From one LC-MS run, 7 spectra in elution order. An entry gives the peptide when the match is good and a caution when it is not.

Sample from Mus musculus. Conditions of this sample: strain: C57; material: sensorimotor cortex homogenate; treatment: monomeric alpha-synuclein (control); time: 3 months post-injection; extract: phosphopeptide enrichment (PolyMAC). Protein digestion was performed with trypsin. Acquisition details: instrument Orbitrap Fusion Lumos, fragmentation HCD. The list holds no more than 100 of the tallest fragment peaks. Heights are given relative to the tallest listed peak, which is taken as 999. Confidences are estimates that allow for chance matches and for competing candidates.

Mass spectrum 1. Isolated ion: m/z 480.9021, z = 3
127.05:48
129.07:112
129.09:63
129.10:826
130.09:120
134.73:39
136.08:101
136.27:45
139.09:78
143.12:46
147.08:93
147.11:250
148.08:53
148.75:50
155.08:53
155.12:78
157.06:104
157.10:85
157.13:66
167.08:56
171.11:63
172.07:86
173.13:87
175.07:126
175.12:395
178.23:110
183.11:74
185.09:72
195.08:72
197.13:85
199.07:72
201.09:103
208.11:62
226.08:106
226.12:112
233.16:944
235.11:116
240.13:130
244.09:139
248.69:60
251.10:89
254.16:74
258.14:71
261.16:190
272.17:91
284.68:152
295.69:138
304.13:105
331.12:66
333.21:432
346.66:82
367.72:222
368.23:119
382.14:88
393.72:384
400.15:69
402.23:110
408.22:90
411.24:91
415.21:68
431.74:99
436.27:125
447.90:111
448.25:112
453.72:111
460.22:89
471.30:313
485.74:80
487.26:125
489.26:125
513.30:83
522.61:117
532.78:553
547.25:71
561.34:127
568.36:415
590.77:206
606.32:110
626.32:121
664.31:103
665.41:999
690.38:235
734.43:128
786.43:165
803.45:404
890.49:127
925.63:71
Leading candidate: LFSSSSS(ph)PPPAKR
Assignment confidence: almost certain, 99%
Protein: C-Jun-amino-terminal kinase-interacting protein 3 (Mapk8ip3, Q9ESN9)
Position in protein: 580-592
Organism: Mus musculus
Peak identities: {"y6": 665.41, "a2": 233.16, "y6++": 333.21, "y5": 568.36, "y1": 175.12, "y4": 471.30, "y7-H3PO4++": 367.72, "y11++": 590.77, "b2": 261.16, "y5++": 284.68, "y7-H3PO4": 734.43, "y12++": 664.31, "y8-H3PO4++": 411.24, "y8++": 460.22}

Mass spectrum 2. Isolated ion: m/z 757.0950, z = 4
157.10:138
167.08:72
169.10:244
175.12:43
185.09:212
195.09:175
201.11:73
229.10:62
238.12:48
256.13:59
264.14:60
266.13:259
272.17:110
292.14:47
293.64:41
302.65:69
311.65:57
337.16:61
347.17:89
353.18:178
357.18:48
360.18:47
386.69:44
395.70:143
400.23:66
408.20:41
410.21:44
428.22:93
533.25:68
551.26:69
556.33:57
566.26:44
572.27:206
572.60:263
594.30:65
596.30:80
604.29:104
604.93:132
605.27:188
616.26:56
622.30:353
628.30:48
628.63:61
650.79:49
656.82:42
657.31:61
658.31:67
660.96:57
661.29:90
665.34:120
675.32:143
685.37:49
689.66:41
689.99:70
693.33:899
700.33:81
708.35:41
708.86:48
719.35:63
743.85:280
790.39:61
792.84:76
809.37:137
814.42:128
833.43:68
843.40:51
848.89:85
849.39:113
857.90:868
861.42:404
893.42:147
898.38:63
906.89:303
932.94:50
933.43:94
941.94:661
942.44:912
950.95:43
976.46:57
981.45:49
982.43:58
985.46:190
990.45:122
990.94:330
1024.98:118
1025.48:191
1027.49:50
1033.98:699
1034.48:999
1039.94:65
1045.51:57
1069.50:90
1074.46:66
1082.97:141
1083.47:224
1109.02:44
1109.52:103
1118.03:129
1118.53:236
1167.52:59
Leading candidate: GHAPSTAAPAPSPAPMSSS(ph)VQSDEERQPR
Assignment confidence: about even, 60%
Not ruled out: GHAPSTAAPAPSPAPMSSSVQS(ph)DEERQPR (less likely, 35%); GHAPSTAAPAPSPAPMSS(ph)SVQSDEERQPR (less likely, 5%)
Same sequence; the site is what is uncertain.
Protein: Transmembrane protein 163 (Tmem163, Q8C996)
Position in protein: 24-52
Organism: Mus musculus
Peak identities, assuming the first: {"y19-H3PO4++ iso1": 1034.48, "y17-H3PO4++ iso1": 942.44, "b8": 693.33, "y15-H3PO4++": 857.90, "y19-H3PO4++": 1033.98, "y17-H3PO4++": 941.94, "b10": 861.42, "b7": 622.30, "y17++": 990.94, "y15++": 906.89, "y13-H3PO4++": 743.85, "b3": 266.13, "AP internal": 169.10, "y21-H3PO4++ iso1": 1118.53, "y19++ iso1": 1083.47, "PS internal": 185.09, "y18-H3PO4++": 985.46, "y15+++ iso1": 605.27, "PAPS internal": 353.18, "b2": 195.09, "y16-H3PO4++": 893.42, "b9++": 395.70, "b8-H2O": 675.32, "y19++": 1082.97, "PS-CO internal": 157.10, "y14-H3PO4++": 809.37, "y15+++": 604.93, "y21-H3PO4++": 1118.03, "y6": 814.42, "a8": 665.34, "y2": 272.17, "b7-H2O": 604.29, "PSTAA internal": 428.22, "y20-H3PO4++": 1069.50, "y17+++ iso1": 661.29, "b8++": 347.17, "y12-H3PO4++": 700.33, "y13++": 792.84, "PM-CO internal": 201.11, "PS-H2O internal": 167.08, "b7-H2O++": 302.65, "b6": 551.26, "a10": 833.43, "b6-H2O": 533.25, "y19-NH3++": 1074.46, "y3": 400.23, "a7": 594.30, "PM internal": 229.10, "b9": 790.39, "APS internal": 256.13, "b7++": 311.65, "y17+++": 660.96, "b12": 1045.51, "y4": 556.33, "b12-H2O": 1027.49, "y5": 685.37, "APS-H2O internal": 238.12, "APST internal": 357.18, "b9-H2O++": 386.69, "y1": 175.12, "y11-H3PO4++": 656.82}

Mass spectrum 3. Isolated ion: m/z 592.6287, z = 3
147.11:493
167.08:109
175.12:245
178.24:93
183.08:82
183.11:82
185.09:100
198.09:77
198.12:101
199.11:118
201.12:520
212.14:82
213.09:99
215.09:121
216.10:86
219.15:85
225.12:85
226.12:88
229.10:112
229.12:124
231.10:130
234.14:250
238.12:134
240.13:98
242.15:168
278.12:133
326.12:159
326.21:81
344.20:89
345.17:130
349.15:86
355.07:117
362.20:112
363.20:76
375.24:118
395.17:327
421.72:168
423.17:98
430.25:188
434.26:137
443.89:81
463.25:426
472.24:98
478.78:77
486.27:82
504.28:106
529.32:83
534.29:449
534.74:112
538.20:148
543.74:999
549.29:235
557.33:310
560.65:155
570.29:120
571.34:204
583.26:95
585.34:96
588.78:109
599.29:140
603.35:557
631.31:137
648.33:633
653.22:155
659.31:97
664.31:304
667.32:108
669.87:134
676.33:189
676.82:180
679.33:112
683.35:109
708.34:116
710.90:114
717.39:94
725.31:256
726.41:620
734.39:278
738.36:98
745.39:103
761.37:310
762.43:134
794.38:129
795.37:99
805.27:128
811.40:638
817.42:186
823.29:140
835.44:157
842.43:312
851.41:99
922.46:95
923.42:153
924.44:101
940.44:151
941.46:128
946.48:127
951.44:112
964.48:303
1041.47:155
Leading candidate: KFVEVMTEYNATQSK as its M+1 isotope
Assignment confidence: highly likely, 90%
Peak identities: {"y7": 811.40, "y6": 648.33, "b5": 603.35, "y1": 147.11, "y5": 534.29, "y4": 463.25, "b8": 964.48, "b6": 734.39, "y2": 234.14, "b7-H2O": 817.42, "b7": 835.44, "y8-NH3": 923.42, "y8": 940.44, "y6-NH3": 631.31, "y3-NH3": 345.17, "y7-NH3": 794.38, "b8-H2O": 946.48, "b3": 375.24, "y3": 362.20, "b4": 504.28, "b5-H2O": 585.34, "y3-H2O": 344.20, "YNA internal": 349.15, "b4-H2O": 486.27}

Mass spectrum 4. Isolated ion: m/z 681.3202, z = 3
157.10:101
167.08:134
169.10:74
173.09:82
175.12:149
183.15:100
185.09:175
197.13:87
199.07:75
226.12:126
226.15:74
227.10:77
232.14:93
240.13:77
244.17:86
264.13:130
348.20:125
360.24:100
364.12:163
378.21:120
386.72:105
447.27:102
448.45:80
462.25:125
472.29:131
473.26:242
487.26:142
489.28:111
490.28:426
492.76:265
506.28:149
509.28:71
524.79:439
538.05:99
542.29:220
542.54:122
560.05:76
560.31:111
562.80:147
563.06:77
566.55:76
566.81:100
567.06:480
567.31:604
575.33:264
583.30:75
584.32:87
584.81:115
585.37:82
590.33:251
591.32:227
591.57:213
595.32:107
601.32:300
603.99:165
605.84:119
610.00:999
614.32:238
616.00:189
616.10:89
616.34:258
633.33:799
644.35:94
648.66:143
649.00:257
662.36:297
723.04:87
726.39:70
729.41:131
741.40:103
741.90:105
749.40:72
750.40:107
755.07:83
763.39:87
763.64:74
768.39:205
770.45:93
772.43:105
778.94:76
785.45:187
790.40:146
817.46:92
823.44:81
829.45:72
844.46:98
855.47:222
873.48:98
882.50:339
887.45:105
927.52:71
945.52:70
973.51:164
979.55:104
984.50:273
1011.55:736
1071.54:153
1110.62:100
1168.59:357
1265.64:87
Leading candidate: RYAALSLS(ph)ETS(ph)LTEKGR
Assignment confidence: highly likely, 85%
Protein: Apical junction component 1 homolog (Ajm1, A2AJA9)
Position in protein: 502-518
Organism: Mus musculus
Peak identities: {"b6": 662.36, "b5": 575.33, "precursor-H3PO4+++ iso1": 649.00, "y5": 590.33, "b9-H3PO4": 973.51, "y1": 175.12, "precursor-H3PO4+++": 648.66, "b9-H3PO4++": 487.26, "b4": 462.25, "y4": 489.28, "y7-H3PO4++": 386.72, "y7-H3PO4": 772.43, "y3": 360.24, "y8-H3PO4": 873.48, "b6-H2O": 644.35, "y2": 232.14}

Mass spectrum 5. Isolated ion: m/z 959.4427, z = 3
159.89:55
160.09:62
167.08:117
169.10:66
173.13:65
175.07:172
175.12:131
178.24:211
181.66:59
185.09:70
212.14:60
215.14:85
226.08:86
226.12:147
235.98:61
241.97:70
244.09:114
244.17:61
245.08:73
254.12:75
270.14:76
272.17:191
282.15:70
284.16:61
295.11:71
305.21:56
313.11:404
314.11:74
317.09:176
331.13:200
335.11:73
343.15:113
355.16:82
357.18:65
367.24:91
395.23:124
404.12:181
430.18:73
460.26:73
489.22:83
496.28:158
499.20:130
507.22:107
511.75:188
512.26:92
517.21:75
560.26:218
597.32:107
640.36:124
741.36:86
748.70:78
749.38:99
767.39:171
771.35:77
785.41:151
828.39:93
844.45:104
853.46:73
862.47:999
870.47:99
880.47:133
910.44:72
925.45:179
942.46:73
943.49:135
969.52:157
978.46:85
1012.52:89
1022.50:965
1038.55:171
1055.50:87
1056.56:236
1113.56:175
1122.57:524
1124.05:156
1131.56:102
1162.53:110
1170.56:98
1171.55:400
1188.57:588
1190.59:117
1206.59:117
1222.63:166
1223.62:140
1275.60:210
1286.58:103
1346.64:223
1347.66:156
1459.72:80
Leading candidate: SSC(cam)SLPPSLTTSTLASPS(ph)PPSSGHSTPR
Assignment confidence: more likely than not, 65%
Not ruled out: SSC(cam)SLPPSLTTSTLAS(ph)PSPPSSGHSTPR (less likely, 30%)
Same sequence; the site is what is uncertain.
Protein: Liprin-alpha-3 (Ppfia3, P60469)
Position in protein: 651-678
Organism: Mus musculus
Peak identities, assuming the first: {"y10": 1022.50, "y12-H3PO4": 1188.57, "y23-H3PO4++": 1122.57, "y23++": 1171.55, "y14-H3PO4": 1346.64, "y13-H3PO4": 1275.60, "y2": 272.17, "y10++": 511.75, "b4-H2O": 404.12, "y9": 925.45, "b3-H2O": 317.09, "b2": 175.07, "y25-H3PO4++": 1222.63, "PPSLT internal": 496.28, "y1": 175.12, "SLPP internal": 395.23, "y23-H2O++": 1162.53, "PPSLTT internal": 597.32, "y12": 1286.58, "b11": 1131.56, "y8": 828.39, "y7": 741.36, "y15-H3PO4": 1459.72, "b5-H2O": 517.21, "y4": 460.26, "b3": 335.11, "PPS internal": 282.15}

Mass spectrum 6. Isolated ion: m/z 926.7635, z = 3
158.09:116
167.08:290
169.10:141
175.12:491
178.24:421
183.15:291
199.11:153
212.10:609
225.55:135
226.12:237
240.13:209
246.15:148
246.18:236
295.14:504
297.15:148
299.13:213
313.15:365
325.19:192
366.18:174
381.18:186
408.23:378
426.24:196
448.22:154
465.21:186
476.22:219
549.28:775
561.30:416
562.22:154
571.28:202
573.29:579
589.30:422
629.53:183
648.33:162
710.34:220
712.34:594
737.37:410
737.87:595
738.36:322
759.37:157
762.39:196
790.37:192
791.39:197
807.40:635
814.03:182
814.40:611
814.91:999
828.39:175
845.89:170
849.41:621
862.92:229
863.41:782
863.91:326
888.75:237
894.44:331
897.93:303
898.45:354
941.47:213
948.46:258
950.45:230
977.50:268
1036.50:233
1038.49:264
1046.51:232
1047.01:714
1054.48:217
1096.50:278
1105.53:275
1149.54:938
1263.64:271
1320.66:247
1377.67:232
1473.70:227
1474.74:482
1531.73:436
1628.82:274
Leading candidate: LPNTYPNSPS(ph)PGPGGLGGSVHYATMAR
Assignment confidence: about even, 45%
Not ruled out: LPNTYPNS(ph)PSPGPGGLGGSVHYATMAR (about even, 40%)
Same sequence; the site is what is uncertain.
Protein: Dedicator of cytokinesis protein 7 (Dock7, Q8R1A4)
Position in protein: 855-881
Organism: Mus musculus
Peak identities, assuming the first: {"y17++ iso1": 814.91, "y11": 1149.54, "y5": 549.28, "y7": 849.41, "y17++": 814.40, "GPG internal": 212.10, "y15++ iso1": 737.87, "y6": 712.34, "PNT-H2O internal": 295.14, "y1": 175.12, "b16-H3PO4": 1531.73, "b5": 589.30, "a5": 561.30, "y15++": 737.37, "b4-H2O": 408.23, "PNT internal": 313.15, "a2": 183.15, "y8": 948.46, "y22-H3PO4++": 1046.51, "PNTY internal": 476.22, "PNS internal": 299.13, "b5-H2O": 571.28, "b4": 426.24, "b3": 325.19, "PGPGG internal": 366.18, "y2": 246.15, "y1-NH3": 158.09}

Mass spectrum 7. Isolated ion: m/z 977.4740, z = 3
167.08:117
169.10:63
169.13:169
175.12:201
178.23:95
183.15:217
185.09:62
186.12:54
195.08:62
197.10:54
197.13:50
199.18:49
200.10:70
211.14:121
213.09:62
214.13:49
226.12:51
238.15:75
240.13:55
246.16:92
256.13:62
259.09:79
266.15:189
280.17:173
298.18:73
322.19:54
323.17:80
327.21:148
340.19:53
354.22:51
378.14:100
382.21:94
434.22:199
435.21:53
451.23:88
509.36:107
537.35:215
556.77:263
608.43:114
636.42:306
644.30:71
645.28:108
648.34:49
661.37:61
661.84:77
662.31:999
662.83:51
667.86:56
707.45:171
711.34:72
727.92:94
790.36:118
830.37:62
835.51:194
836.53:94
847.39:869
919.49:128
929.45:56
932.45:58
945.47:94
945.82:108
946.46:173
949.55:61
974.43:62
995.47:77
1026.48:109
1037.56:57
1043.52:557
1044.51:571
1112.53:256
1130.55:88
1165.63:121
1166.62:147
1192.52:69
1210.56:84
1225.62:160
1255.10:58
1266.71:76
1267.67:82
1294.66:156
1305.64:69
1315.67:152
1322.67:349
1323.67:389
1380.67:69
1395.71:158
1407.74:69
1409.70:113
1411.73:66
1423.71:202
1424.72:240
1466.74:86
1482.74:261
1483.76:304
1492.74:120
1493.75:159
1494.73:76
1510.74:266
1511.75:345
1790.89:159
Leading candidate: GRIPIVAQNSEEESPLS(ph)PVGQPMGMAR
Assignment confidence: almost certain, 99%
Protein: Protein piccolo (Pclo, Q9QYX7)
Position in protein: 4277-4303
Organism: Mus musculus
Peak identities: {"y6": 662.31, "y8": 847.39, "y10 iso1": 1044.51, "y10": 1043.52, "y13-H3PO4 iso1": 1323.67, "y13-H3PO4": 1322.67, "b14 iso1": 1511.75, "b6": 636.42, "b14": 1510.74, "y11-H3PO4++": 556.77, "y11-H3PO4": 1112.53, "b13 iso1": 1424.72, "IP-CO internal": 183.15, "b5": 537.35, "b13": 1423.71, "y1": 175.12, "y4": 434.22, "b8": 835.51, "y9": 946.46, "SPL-H2O internal": 280.17, "b7": 707.45, "PV-CO internal": 169.13, "y12-H3PO4": 1225.62, "b14-H2O iso1": 1493.75, "a13": 1395.71, "b12": 1294.66, "b3": 327.21, "IP internal": 211.14, "b11": 1165.63, "b14-H2O": 1492.74, "y7": 790.36, "SP-H2O internal": 167.08, "y14-H3PO4": 1409.70, "y10-NH3": 1026.48, "y6-NH3": 645.28, "a5": 509.36, "PLS(ph) internal": 378.14, "PVGQ internal": 382.21, "y2": 246.16, "EE internal": 259.09, "y13-H3PO4++": 661.84, "SPL internal": 298.18, "AQ internal": 200.10, "y11-H2O": 1192.52, "y8-NH3": 830.37, "SP internal": 185.09, "b9": 949.55, "b2-NH3": 197.10, "QP internal": 226.12, "PV internal": 197.13, "b2": 214.13}